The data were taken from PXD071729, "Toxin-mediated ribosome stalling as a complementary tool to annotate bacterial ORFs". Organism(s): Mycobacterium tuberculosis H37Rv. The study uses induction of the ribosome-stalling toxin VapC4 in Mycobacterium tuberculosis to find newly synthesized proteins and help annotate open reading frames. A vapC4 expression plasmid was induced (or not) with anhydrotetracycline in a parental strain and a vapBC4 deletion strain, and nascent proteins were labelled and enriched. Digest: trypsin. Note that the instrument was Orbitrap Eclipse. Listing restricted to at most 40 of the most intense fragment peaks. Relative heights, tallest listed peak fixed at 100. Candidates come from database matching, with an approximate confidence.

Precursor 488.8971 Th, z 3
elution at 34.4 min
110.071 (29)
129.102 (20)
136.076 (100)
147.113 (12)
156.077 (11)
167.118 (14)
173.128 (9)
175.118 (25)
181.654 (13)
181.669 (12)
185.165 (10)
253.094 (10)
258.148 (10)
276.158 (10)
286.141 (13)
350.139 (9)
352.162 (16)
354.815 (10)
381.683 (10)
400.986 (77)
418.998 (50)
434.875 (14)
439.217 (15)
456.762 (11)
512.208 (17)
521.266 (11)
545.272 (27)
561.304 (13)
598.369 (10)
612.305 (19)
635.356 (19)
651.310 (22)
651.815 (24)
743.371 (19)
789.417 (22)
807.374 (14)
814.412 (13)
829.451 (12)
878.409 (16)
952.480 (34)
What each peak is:
136.08	imm. Y
952.48	y7
110.07	imm. H
545.27	y8^2+
651.82	y10^2+ 13C
789.42	y6
651.31	y10^2+
129.10	y1-H2O
561.30	y4
147.11	y1
276.16	y2
258.15	y2-H2O
Top candidate: YPDHYEVEREK (0.99)
Modifications: none; Formula: C65H93N17O22; Mass error: +0.9 ppm; Bonds covered: 7 of 10; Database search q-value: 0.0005; Protein match: UPF0336 protein Rv0635 (Rv0635, P9WFK1); Taxon: Mycobacterium tuberculosis; Stretches of unproven order: P2-D3, E6-V7, E8-R9